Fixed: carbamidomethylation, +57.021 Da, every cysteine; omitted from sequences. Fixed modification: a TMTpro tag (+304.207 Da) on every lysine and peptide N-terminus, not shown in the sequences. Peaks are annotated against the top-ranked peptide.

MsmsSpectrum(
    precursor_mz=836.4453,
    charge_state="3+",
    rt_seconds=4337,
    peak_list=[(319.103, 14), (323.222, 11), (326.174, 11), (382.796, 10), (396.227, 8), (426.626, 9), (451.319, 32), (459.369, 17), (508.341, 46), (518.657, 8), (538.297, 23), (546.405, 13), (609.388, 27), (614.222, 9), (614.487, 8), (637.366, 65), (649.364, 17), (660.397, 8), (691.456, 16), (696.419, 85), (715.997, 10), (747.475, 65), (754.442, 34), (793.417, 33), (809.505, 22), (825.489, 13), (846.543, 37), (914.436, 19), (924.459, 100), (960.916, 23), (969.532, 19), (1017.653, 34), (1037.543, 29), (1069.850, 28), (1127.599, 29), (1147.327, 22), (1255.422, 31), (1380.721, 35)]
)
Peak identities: 451.32 is y_1+ +K, 508.34 is y_2+ +G, 609.39 is y_3+ +T, 696.42 is y_4+ +S, 809.51 is y_5+ +I, 969.53 is y_6+ +C, 1127.60 is y_8+ +TG, 649.36 is b_3+ +MVN, 793.42 is b_5+ +SG, 924.46 is b_6+ +M, 1037.54 is b_7+ +L, 1380.72 is b_10+ +ETI
Best match: MVNSGMLETITGCISTGK (99%)
Mods: only the fixed ones
Theoretical neutral mass: 2506.3090 Da
Precursor error: +2.0 ppm
Intensity explained: 46%
Cleavages seen: 11 of 17
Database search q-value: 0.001
From protein: Serine/threonine-protein kinase RIO3 (RIOK3, O14730)
Residues: 244-261
Taxon: Homo sapiens
Neutral mass: 2506.314 Da

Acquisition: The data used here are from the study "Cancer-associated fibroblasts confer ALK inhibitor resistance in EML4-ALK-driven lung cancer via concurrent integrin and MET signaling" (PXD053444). Source organism: Homo sapiens. Conditions of this sample: run type: fraction series; extract: whole proteome (no phospho-enrichment); tmt channels: vehicle (DMSO) or ALK inhibitor (AL1), monoculture or coculture with fibroblasts, 4 replicates each; fraction: 01. Protease: trypsin. Spectra from Q Exactive.